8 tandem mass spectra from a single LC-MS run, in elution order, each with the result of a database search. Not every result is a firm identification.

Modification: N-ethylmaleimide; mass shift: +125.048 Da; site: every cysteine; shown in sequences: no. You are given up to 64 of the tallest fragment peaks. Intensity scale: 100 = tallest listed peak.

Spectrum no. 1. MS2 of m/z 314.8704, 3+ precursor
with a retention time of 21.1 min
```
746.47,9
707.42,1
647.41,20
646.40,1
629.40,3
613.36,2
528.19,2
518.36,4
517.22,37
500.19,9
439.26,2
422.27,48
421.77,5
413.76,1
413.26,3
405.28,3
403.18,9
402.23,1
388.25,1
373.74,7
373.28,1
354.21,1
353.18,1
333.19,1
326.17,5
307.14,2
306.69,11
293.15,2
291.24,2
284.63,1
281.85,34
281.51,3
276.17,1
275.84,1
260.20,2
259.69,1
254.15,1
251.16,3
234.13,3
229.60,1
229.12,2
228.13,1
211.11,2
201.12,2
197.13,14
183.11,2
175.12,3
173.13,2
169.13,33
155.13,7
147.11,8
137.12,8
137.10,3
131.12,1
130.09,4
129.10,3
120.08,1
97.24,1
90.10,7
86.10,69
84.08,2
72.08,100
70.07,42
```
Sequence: VPVEINK(+8.01)K(+8.01) (99%)
Fragment matches:
```
746.47,9 y6
707.42,1 unknown
647.41,20 y5
646.40,1 unknown
629.40,3 y5-H2O
613.36,2 unknown
528.19,2 unknown
518.36,4 y4
517.22,37 unknown
500.19,9 unknown
439.26,2 internal PVEI
422.27,48 y7²⁺
421.77,5 unknown
413.76,1 y7-NH3²⁺
413.26,3 y7-H2O²⁺
405.28,3 y3
403.18,9 unknown
402.23,1 unknown
388.25,1 y3-NH3
373.74,7 y6²⁺
373.28,1 unknown
354.21,1 unknown
353.18,1 unknown
333.19,1 unknown
326.17,5 internal PVE
307.14,2 unknown
306.69,11 unknown
293.15,2 unknown
291.24,2 y2
284.63,1 unknown
281.85,34 y7³⁺
281.51,3 unknown
276.17,1 unknown
275.84,1 unknown
260.20,2 unknown
259.69,1 y4²⁺
254.15,1 unknown
251.16,3 internal NK(+8.01)
234.13,3 unknown
229.60,1 unknown
229.12,2 internal VE
228.13,1 internal IN
211.11,2 internal VE-H2O
201.12,2 internal VE-CO
197.13,14 b2
183.11,2 unknown
175.12,3 unknown
173.13,2 unknown
169.13,33 a2
155.13,7 y1
147.11,8 unknown
137.12,8 y1-H2O
137.10,3 unknown
131.12,1 unknown
130.09,4 unknown
129.10,3 unknown
120.08,1 unknown
97.24,1 unknown
90.10,7 unknown
86.10,69 imm. L/I
84.08,2 unknown
72.08,100 imm. V
70.07,42 imm. P
```

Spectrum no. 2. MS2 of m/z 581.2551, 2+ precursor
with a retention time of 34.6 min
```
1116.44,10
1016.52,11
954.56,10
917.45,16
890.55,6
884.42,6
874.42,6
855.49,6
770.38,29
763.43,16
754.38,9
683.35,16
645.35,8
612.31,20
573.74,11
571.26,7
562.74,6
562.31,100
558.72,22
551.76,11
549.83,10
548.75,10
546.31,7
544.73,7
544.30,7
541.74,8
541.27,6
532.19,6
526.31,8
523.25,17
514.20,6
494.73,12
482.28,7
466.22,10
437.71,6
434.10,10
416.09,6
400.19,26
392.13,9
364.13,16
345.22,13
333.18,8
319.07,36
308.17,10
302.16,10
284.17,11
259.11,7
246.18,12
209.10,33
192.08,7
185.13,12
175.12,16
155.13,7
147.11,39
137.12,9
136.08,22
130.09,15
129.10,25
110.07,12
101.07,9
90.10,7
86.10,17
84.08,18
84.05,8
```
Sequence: CYSAAQ(+0.98)QHK (50%) or CYSAAQQ(+0.98)HK (50%)
Fragment matches for the first candidate:
```
1116.44,10 unknown
1016.52,11 unknown
954.56,10 unknown
917.45,16 unknown
890.55,6 unknown
884.42,6 unknown
874.42,6 unknown
855.49,6 unknown
770.38,29 y7
763.43,16 unknown
754.38,9 unknown
683.35,16 y6
645.35,8 unknown
612.31,20 y5
573.74,11 unknown
571.26,7 unknown
562.74,6 unknown
562.31,100 unknown
558.72,22 unknown
551.76,11 unknown
549.83,10 unknown
548.75,10 unknown
546.31,7 unknown
544.73,7 unknown
544.30,7 unknown
541.74,8 unknown
541.27,6 y4
532.19,6 b4-H2O
526.31,8 unknown
523.25,17 unknown
514.20,6 unknown
494.73,12 unknown
482.28,7 unknown
466.22,10 unknown
437.71,6 unknown
434.10,10 unknown
416.09,6 unknown
400.19,26 unknown
392.13,9 b2
364.13,16 a2
345.22,13 unknown
333.18,8 unknown
319.07,36 unknown
308.17,10 unknown
302.16,10 unknown
284.17,11 y2
259.11,7 unknown
246.18,12 unknown
209.10,33 unknown
192.08,7 unknown
185.13,12 unknown
175.12,16 unknown
155.13,7 unknown
147.11,39 y1
137.12,9 unknown
136.08,22 imm. Y
130.09,15 y1-NH3
129.10,25 y1-H2O
110.07,12 imm. H
101.07,9 imm. Q
90.10,7 unknown
86.10,17 unknown
84.08,18 imm. K-NH3
84.05,8 imm. Q-NH3
```

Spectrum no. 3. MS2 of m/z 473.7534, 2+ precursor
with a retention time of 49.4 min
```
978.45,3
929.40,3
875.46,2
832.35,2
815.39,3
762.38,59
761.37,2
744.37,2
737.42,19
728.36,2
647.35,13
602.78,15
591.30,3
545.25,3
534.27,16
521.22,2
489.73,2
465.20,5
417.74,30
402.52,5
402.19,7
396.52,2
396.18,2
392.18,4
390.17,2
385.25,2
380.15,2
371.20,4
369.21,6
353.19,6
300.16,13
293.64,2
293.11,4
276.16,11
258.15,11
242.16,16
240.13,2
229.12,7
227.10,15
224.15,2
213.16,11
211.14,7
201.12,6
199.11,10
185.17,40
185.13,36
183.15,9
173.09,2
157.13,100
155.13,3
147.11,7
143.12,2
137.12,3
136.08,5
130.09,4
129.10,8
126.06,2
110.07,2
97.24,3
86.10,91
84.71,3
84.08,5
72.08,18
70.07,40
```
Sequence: ALDIYESK(+8.01) (99%)
Fragment matches:
```
978.45,3 unknown
929.40,3 unknown
875.46,2 y7
832.35,2 unknown
815.39,3 unknown
762.38,59 y6
761.37,2 unknown
744.37,2 y6-H2O
737.42,19 unknown
728.36,2 unknown
647.35,13 y5
602.78,15 unknown
591.30,3 unknown
545.25,3 unknown
534.27,16 y4
521.22,2 internal DIYE
489.73,2 unknown
465.20,5 unknown
417.74,30 unknown
402.52,5 unknown
402.19,7 unknown
396.52,2 unknown
396.18,2 unknown
392.18,4 internal DIY
390.17,2 unknown
385.25,2 unknown
380.15,2 internal YES
371.20,4 y3
369.21,6 unknown
353.19,6 y3-H2O
300.16,13 b3
293.64,2 unknown
293.11,4 internal YE
276.16,11 unknown
258.15,11 unknown
242.16,16 y2
240.13,2 unknown
229.12,7 internal LD
227.10,15 unknown
224.15,2 y2-H2O
213.16,11 unknown
211.14,7 unknown
201.12,6 internal LD-CO
199.11,10 unknown
185.17,40 unknown
185.13,36 b2
183.15,9 unknown
173.09,2 unknown
157.13,100 a2
155.13,3 y1
147.11,7 unknown
143.12,2 unknown
137.12,3 y1-H2O
136.08,5 imm. Y
130.09,4 unknown
129.10,8 unknown
126.06,2 unknown
110.07,2 unknown
97.24,3 unknown
86.10,91 imm. L/I
84.71,3 unknown
84.08,5 unknown
72.08,18 unknown
70.07,40 unknown
```

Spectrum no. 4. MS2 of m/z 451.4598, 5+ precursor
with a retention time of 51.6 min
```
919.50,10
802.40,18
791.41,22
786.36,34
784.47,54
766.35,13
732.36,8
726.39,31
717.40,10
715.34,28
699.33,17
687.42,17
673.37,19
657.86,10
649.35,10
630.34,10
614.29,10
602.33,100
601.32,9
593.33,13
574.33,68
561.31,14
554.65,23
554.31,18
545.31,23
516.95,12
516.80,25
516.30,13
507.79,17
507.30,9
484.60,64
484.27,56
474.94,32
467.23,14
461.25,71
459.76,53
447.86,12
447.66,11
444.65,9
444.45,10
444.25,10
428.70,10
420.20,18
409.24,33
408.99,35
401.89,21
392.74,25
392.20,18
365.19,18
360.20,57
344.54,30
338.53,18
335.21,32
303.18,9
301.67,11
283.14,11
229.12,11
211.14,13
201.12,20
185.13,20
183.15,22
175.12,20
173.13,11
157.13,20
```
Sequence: QPRPVTEKLPANHPLLTGQR as its M+1 isotope (90%)
Fragment matches:
```
919.50,10 b8-NH3
802.40,18 unknown
791.41,22 b7-NH3
786.36,34 unknown
784.47,54 y7
766.35,13 unknown
732.36,8 unknown
726.39,31 b13-NH3²⁺
717.40,10 unknown
715.34,28 unknown
699.33,17 unknown
687.42,17 y6
673.37,19 unknown
657.86,10 b12-NH3²⁺
649.35,10 unknown
630.34,10 internal PANHPL
614.29,10 unknown
602.33,100 y11²⁺
601.32,9 unknown
593.33,13 y11-H2O²⁺
574.33,68 y5
561.31,14 b5-NH3
554.65,23 unknown
554.31,18 unknown
545.31,23 unknown
516.95,12 unknown
516.80,25 b9-NH3²⁺
516.30,13 b9-H2O²⁺
507.79,17 unknown
507.30,9 unknown
484.60,64 unknown
484.27,56 unknown
474.94,32 unknown
467.23,14 unknown
461.25,71 y4
459.76,53 b8-H2O²⁺
447.86,12 prec-NH3⁵⁺
447.66,11 prec-H2O⁵⁺
444.65,9 unknown
444.45,10 unknown
444.25,10 unknown
428.70,10 unknown
420.20,18 internal PANH
409.24,33 unknown
408.99,35 unknown
401.89,21 y11³⁺
392.74,25 y7²⁺
392.20,18 unknown
365.19,18 b3-NH3
360.20,57 y3
344.54,30 unknown
338.53,18 unknown
335.21,32 y6-H2O²⁺
303.18,9 y2
301.67,11 unknown
283.14,11 internal PAN
229.12,11 unknown
211.14,13 internal LP
201.12,20 internal VT
185.13,20 unknown
183.15,22 internal LP-CO
175.12,20 y1
173.13,11 internal VT-CO
157.13,20 unknown
```

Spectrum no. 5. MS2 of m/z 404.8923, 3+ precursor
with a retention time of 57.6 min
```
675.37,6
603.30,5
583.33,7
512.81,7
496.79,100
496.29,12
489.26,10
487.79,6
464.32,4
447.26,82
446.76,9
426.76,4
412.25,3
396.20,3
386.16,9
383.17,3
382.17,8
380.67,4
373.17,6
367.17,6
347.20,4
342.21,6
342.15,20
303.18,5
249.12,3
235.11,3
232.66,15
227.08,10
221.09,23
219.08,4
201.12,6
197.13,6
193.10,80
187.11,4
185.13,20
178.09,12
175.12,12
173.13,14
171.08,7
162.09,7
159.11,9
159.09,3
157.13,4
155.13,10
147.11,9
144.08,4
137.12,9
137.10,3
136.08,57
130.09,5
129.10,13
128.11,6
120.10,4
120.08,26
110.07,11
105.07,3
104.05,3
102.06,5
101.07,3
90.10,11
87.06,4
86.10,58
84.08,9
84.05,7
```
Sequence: GYVSINDIR(+10.01)R(+10.01) (95%)
Fragment matches:
```
675.37,6 unknown
603.30,5 unknown
583.33,7 unknown
512.81,7 unknown
496.79,100 y8²⁺
496.29,12 unknown
489.26,10 unknown
487.79,6 y8-H2O²⁺
464.32,4 y3
447.26,82 y7²⁺
446.76,9 unknown
426.76,4 unknown
412.25,3 unknown
396.20,3 unknown
386.16,9 unknown
383.17,3 unknown
382.17,8 unknown
380.67,4 unknown
373.17,6 unknown
367.17,6 unknown
347.20,4 y5²⁺
342.21,6 unknown
342.15,20 unknown
303.18,5 unknown
249.12,3 unknown
235.11,3 unknown
232.66,15 y3²⁺
227.08,10 unknown
221.09,23 b2
219.08,4 unknown
201.12,6 internal SI
197.13,6 unknown
193.10,80 a2
187.11,4 internal VS
185.13,20 y1
178.09,12 unknown
175.12,12 unknown
173.13,14 internal SI-CO
171.08,7 unknown
162.09,7 unknown
159.11,9 internal VS-CO
159.09,3 unknown
157.13,4 unknown
155.13,10 unknown
147.11,9 unknown
144.08,4 unknown
137.12,9 unknown
137.10,3 unknown
136.08,57 imm. Y
130.09,5 unknown
129.10,13 unknown
128.11,6 unknown
120.10,4 unknown
120.08,26 unknown
110.07,11 unknown
105.07,3 unknown
104.05,3 unknown
102.06,5 unknown
101.07,3 unknown
90.10,11 unknown
87.06,4 imm. N
86.10,58 imm. L/I
84.08,9 unknown
84.05,7 unknown
```

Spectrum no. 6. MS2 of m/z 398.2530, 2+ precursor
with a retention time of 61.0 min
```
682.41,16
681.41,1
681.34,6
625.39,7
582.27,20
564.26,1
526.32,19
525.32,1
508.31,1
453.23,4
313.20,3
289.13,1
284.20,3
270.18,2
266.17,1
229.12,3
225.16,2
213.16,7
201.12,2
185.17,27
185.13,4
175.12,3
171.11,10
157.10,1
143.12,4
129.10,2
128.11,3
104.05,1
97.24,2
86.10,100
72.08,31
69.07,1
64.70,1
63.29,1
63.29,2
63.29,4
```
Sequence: LGVEIVR(+10.01) (98%)
Fragment matches:
```
682.41,16 y6
681.41,1 unknown
681.34,6 unknown
625.39,7 y5
582.27,20 unknown
564.26,1 unknown
526.32,19 y4
525.32,1 unknown
508.31,1 y4-H2O
453.23,4 unknown
313.20,3 y5²⁺
289.13,1 unknown
284.20,3 y2
270.18,2 b3
266.17,1 unknown
229.12,3 internal VE
225.16,2 unknown
213.16,7 internal IV
201.12,2 internal VE-CO
185.17,27 internal IV-CO
185.13,4 y1
175.12,3 unknown
171.11,10 b2
157.10,1 internal GV
143.12,4 a2
129.10,2 internal GV-CO
128.11,3 unknown
104.05,1 unknown
97.24,2 unknown
86.10,100 imm. L/I
72.08,31 imm. V
69.07,1 unknown
64.70,1 unknown
63.29,1 unknown
63.29,2 unknown
63.29,4 unknown
```

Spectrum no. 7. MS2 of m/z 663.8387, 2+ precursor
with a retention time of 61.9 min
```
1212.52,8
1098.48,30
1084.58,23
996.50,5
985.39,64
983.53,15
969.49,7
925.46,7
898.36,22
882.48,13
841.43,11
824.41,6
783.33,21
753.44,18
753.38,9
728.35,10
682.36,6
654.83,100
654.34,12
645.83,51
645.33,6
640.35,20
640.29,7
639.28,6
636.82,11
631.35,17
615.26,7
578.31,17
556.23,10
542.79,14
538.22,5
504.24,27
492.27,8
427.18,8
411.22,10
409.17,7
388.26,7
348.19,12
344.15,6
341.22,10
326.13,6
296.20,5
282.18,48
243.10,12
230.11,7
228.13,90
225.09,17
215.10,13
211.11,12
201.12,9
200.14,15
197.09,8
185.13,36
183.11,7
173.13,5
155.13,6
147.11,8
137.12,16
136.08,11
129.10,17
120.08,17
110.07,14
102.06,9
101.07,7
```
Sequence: GATQQILDEADR(+10.01) (60%)
Fragment matches:
```
1212.52,8 unknown
1098.48,30 unknown
1084.58,23 unknown
996.50,5 unknown
985.39,64 unknown
983.53,15 unknown
969.49,7 y8
925.46,7 unknown
898.36,22 unknown
882.48,13 unknown
841.43,11 y7
824.41,6 unknown
783.33,21 unknown
753.44,18 unknown
753.38,9 unknown
728.35,10 y6
682.36,6 unknown
654.83,100 prec-H2O²⁺
654.34,12 unknown
645.83,51 unknown
645.33,6 unknown
640.35,20 unknown
640.29,7 unknown
639.28,6 unknown
636.82,11 unknown
631.35,17 unknown
615.26,7 y5
578.31,17 unknown
556.23,10 unknown
542.79,14 unknown
538.22,5 unknown
504.24,27 unknown
492.27,8 unknown
427.18,8 unknown
411.22,10 unknown
409.17,7 unknown
388.26,7 unknown
348.19,12 unknown
344.15,6 unknown
341.22,10 unknown
326.13,6 unknown
296.20,5 unknown
282.18,48 unknown
243.10,12 unknown
230.11,7 b3
228.13,90 unknown
225.09,17 unknown
215.10,13 unknown
211.11,12 unknown
201.12,9 unknown
200.14,15 unknown
197.09,8 unknown
185.13,36 y1
183.11,7 unknown
173.13,5 unknown
155.13,6 unknown
147.11,8 unknown
137.12,16 unknown
136.08,11 unknown
129.10,17 unknown
120.08,17 unknown
110.07,14 unknown
102.06,9 imm. E
101.07,7 a2
```

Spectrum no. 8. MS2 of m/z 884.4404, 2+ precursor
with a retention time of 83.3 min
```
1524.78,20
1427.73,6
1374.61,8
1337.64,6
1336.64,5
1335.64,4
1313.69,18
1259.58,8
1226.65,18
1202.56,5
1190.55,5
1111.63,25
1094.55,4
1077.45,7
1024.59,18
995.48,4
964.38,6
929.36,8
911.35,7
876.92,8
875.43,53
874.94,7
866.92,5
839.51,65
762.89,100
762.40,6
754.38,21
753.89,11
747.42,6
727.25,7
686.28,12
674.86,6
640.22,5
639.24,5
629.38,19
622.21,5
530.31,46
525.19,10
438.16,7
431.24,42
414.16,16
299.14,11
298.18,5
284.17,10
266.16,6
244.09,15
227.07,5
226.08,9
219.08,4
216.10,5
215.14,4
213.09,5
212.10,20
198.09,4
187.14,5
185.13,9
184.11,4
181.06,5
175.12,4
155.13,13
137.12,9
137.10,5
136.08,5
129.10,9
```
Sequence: QDPNSDSGQPIVVFEK(+8.01) (99%)
Fragment matches:
```
1524.78,20 y14
1427.73,6 y13
1374.61,8 unknown
1337.64,6 b13
1336.64,5 unknown
1335.64,4 unknown
1313.69,18 y12
1259.58,8 unknown
1226.65,18 y11
1202.56,5 unknown
1190.55,5 unknown
1111.63,25 y10
1094.55,4 unknown
1077.45,7 unknown
1024.59,18 y9
995.48,4 unknown
964.38,6 unknown
929.36,8 b9
911.35,7 b9-H2O
876.92,8 unknown
875.43,53 prec-H2O²⁺
874.94,7 unknown
866.92,5 unknown
839.51,65 y7
762.89,100 y14²⁺
762.40,6 unknown
754.38,21 y14-NH3²⁺
753.89,11 y14-H2O²⁺
747.42,6 unknown
727.25,7 b7-NH3
686.28,12 unknown
674.86,6 unknown
640.22,5 b6-NH3
639.24,5 b6-H2O
629.38,19 y5
622.21,5 unknown
530.31,46 y4
525.19,10 b5-NH3
438.16,7 b4-NH3
431.24,42 y3
414.16,16 internal DPNS
299.14,11 internal PNS
298.18,5 unknown
284.17,10 y2
266.16,6 y2-H2O
244.09,15 b2
227.07,5 b2-NH3
226.08,9 b2-H2O
219.08,4 unknown
216.10,5 a2
215.14,4 unknown
213.09,5 internal DP
212.10,20 internal PN
198.09,4 unknown
187.14,5 unknown
185.13,9 unknown
184.11,4 internal PN-CO
181.06,5 unknown
175.12,4 unknown
155.13,13 y1
137.12,9 y1-H2O
137.10,5 unknown
136.08,5 unknown
129.10,9 unknown
```

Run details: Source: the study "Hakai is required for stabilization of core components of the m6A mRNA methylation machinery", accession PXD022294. The sample was obtained from Drosophila melanogaster. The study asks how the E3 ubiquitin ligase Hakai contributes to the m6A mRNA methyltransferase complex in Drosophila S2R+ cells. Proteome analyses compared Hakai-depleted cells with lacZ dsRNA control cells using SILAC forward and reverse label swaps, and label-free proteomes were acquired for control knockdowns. Peptides were produced with trypsin as the protease. Instrument: Q Exactive Plus (fragmentation by HCD).